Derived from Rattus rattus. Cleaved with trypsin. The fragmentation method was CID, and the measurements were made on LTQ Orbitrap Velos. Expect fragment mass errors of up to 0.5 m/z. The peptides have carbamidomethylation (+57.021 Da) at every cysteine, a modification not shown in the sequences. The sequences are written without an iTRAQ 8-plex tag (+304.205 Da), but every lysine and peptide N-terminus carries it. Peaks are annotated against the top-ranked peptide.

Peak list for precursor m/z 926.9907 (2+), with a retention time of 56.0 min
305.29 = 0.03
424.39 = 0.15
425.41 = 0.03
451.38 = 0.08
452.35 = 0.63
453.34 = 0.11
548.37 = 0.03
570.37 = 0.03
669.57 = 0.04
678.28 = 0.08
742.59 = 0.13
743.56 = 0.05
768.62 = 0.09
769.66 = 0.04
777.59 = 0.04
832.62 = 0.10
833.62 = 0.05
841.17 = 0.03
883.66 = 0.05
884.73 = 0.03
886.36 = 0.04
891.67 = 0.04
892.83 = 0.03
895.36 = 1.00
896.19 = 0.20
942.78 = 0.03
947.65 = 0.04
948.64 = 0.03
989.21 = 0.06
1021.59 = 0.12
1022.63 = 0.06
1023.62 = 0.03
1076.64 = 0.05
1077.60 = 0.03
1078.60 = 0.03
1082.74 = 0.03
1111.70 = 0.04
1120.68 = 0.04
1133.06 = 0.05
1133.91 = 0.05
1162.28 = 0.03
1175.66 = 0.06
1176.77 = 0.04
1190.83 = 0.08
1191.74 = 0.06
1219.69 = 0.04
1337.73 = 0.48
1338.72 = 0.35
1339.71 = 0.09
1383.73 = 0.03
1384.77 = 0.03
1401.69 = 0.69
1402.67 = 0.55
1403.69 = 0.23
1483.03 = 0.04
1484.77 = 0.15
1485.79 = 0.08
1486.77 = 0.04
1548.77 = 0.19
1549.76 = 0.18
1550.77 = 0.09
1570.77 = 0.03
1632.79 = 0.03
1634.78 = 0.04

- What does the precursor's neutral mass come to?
  (m/z − 1.00728) × 2 = 1851.967 Da.

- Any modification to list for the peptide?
  Yes: oxidation on M9.

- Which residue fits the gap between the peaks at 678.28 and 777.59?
  The residue matching the gap of 99.31 is valine (V), residue mass 99.07.

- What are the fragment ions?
  1401.69 (y12+) | 452.35 (b1+) | 1402.67 (y12+ 13C) | 424.39 (a1+) | 1021.59 (b6+) | 453.34 (b1+ 13C) | 832.62 (y7+) | 678.28 (b3+) | 1175.66 (y10+) | 1022.63 (b6+ 13C) | 1076.64 (y9+) | 833.62 (y7+ 13C) | 1219.69 (b8+) | 777.59 (b4+) | 1176.77 (y10+ 13C) | 1120.68 (b7+) | 947.65 (y8+) | 1077.60 (y9+ 13C) | 1384.77 (y12-NH3+) | 1383.73 (y12-H2O+)

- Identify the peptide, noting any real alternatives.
  1) FPEVEDVVM[Oxidation]VNVR, almost certain